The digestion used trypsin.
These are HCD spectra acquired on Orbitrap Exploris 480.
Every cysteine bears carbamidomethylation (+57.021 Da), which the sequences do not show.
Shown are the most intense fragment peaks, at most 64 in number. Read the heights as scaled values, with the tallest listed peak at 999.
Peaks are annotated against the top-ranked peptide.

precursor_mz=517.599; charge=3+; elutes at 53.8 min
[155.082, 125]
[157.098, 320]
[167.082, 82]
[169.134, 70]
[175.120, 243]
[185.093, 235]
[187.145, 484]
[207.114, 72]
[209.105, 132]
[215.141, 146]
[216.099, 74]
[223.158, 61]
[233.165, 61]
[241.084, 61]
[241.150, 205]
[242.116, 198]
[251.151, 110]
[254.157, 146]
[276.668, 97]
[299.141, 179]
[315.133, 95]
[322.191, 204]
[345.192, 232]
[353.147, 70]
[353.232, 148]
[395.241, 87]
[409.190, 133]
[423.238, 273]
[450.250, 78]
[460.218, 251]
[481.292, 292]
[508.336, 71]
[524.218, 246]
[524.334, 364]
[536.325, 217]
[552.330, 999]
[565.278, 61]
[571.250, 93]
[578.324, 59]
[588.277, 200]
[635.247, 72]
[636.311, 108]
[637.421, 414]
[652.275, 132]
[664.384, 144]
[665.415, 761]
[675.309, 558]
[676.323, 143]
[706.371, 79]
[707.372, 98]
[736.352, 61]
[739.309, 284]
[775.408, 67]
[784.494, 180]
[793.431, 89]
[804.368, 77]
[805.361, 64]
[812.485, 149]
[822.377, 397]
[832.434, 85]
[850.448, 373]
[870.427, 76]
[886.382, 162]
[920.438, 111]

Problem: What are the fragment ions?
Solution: 175.120 y_1 +R, 409.190 y_3 +SM(+15.99), 524.218 y_4 +D, 652.275 y_5 +Q, 739.309 y_6 +S, 886.382 y_7 +F, 353.232 b_3 +RPV, 481.292 b_4 +Q, 241.150 b_4 2+, 552.330 b_5 +A, 276.668 b_5 2+, 665.415 b_6 +L, 812.485 b_7 +F, 345.192 y_3-CH4SO, 460.218 y_4-CH4SO, 588.277 y_5-CH4SO, 635.247 y_5-NH3, 675.309 y_6-CH4SO, 822.377 y_7-CH4SO, 524.334 a_5, 637.421 a_6, 784.494 a_7

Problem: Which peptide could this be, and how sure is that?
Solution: RPVQALFSQDSM(+15.99)R (confidence 0.99)

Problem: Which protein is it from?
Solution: Inter-alpha-trypsin inhibitor heavy chain H4-like (A0A8R2HM57), residues 743 to 755 (other genes whose proteins hold it: 1).

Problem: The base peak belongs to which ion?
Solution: At m/z 552.330: b_5, corresponding to the first 5 residues (RPVQA), charge 1+.

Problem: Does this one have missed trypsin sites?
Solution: There are none.